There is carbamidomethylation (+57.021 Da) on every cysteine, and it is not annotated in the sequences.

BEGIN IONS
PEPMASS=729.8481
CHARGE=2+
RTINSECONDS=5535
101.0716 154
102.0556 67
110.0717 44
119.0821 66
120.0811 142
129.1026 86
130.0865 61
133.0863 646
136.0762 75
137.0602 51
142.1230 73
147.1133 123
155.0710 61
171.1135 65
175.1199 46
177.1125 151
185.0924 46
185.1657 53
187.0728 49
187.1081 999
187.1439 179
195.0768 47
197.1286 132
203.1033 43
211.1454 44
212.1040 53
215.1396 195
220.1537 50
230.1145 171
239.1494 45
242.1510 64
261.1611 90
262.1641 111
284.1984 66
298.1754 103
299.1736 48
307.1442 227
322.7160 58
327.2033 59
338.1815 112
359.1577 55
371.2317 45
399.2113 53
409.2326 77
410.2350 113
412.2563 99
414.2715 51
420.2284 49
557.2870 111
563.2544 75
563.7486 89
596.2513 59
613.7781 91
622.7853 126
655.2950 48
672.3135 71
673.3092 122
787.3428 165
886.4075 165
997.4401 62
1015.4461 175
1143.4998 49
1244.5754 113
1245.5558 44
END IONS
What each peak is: immonium Q 101.0716; immonium E 102.0556; immonium H 110.0717; y1-H2O 129.1026; y1-NH3 130.0865; y1 147.1133; a2 187.1439; b2-H2O 197.1286; b2 215.1396; b3-H2O 298.1754; y2 307.1442; internal TQE 359.1577; y3 420.2284; y4 557.2870; y9-H2O++ 563.2544; y9-NH3++ 563.7486; y10-H2O++ 613.7781; y10++ 622.7853; y5-NH3 655.2950; y5 672.3135; y11++ 673.3092; y6 787.3428; y7 886.4075; y8-H2O 997.4401; y8 1015.4461; y9 1143.4998; y10 1244.5754
Proposed peptides: {"ITTQEVDDHICK": "99%"}
Modified residues: only the fixed ones | Calculated mass: 1457.6820 Da | Explained intensity: 42% | Stretches of unproven order: none

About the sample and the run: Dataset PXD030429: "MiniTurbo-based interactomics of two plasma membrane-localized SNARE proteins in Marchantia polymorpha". In terms of species, the sample is from Marchantia polymorpha. Proteolytic enzyme: trypsin. The measurements used Q Exactive as the mass spectrometer and HCD for fragmentation.